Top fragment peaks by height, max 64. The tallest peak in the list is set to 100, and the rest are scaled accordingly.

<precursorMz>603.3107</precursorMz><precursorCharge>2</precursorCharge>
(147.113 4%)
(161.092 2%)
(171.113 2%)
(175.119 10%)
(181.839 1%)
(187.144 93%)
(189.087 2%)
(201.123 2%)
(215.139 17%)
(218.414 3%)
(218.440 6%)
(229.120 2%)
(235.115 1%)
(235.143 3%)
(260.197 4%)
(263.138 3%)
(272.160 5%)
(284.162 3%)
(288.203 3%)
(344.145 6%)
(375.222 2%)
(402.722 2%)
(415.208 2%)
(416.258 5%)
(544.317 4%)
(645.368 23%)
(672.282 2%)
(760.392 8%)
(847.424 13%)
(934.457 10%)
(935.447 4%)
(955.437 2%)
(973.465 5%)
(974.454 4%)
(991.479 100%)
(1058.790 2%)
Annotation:
ion	m/z
y9	991.479
a2	187.144
y5	645.368
b2	215.139
y7	847.424
y8	934.457
y1	175.119
y6	760.392
y9-H2O	973.465
b3	272.160
y3	416.258
y4	544.317
y9-NH3	974.454
y2	288.203
int(LG)	171.113
y7-H2O(2+)	415.208
Proposed peptides:
  TLGSSDTQQLR | 0.99
Mods: none
Chemical formula: C48H84N16O20
Calculated monoisotopic mass: 1204.6048 Da
Precursor error: +1.7 ppm
Bonds covered: 9 of 10
Protein: BUD13 homolog (BUD13, Q9BRD0)
Residues: 255-265
Organism: Homo sapiens

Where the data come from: The sample was sourced from Homo sapiens. Sample conditions: material: cells; extract: streptavidin pull-down of biotinylated proteins. Enzyme: trypsin. What were the spectra measured on? Q Exactive HF. The peak lists were processed by MaxQuant, which moves fragments of known charge to their 1+ m/z.